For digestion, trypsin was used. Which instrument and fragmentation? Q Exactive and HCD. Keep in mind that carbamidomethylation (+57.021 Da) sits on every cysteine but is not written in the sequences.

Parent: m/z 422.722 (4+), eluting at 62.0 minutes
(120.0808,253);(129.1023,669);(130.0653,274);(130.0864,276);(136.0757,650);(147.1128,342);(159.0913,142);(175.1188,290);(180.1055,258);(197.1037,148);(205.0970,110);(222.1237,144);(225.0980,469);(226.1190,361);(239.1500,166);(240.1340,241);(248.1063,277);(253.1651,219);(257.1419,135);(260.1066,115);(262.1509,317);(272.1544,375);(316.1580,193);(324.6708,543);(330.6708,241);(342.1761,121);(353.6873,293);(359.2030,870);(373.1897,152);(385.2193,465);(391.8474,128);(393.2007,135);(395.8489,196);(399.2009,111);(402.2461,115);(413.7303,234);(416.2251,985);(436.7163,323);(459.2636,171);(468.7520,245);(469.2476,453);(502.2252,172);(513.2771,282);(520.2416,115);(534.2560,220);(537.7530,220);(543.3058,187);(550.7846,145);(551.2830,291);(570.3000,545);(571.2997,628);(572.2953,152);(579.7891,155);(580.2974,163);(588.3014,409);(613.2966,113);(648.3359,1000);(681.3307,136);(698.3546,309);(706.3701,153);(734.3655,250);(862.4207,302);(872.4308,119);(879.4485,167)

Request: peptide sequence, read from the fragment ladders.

At charge 4+, a precursor m/z of 422.722 gives a neutral mass of 1686.859 Da.

Reading from the C-terminal end, the y series starts at water plus a proton (19.018):
y1 175.1188: +156.1010 = R
y2 262.1509: +87.0321 = S
y3 359.2030: +97.0521 = P
y4 416.2251: +57.0221 = G
y5 513.2771: +97.0520 = P
y6 570.3000: +57.0229 = G
y7 698.3546: +128.0546 = Q
Delta (MH+ - last y): 989.51 = an open gap

b series, read from the N-terminus, starting from a proton (1.007):
b ion 385.2193: +384.2120 = an open gap
b ion 571.2997: +186.0804 = W
b ion 734.3655: +163.0658 = Y
b ion 862.4207: +128.0552 = Q

Across the two ladders, b 862.4207 to the complement of y 698.3546: 128.10 = K

These steps get as far as [384.2120]WYQKQGPGPSR, leaving the gaps open.

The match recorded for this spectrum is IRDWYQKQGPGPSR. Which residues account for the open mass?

- IRD: calculated 384.212, observed 384.2120
Peptide mass: 1686.859 Da (calculated).

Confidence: secure
Identified fragments: 175.1188 is y1 | 262.1509 is y2 | 359.2030 is y3 | 180.1055 is y3++ | 416.2251 is y4 | 513.2771 is y5 | 257.1419 is y5++ | 570.3000 is y6 | 698.3546 is y7 | 413.7303 is y8++ | 385.2193 is b3 | 571.2997 is b4 | 734.3655 is b5 | 862.4207 is b6 | 588.3014 is b9++ | 342.1761 is y3-NH3 | 399.2009 is y4-NH3 | 681.3307 is y7-NH3 | 468.7520 is y9-H2O++ | 469.2476 is y9-NH3++ | 253.1651 is b2-NH3 | 550.7846 is b8-H2O++ | 551.2830 is b8-NH3++ | 579.7891 is b9-NH3++ | 543.3058 is a4 | 706.3701 is a5 | 136.0757 is imm(Y) | 159.0913 is imm(W)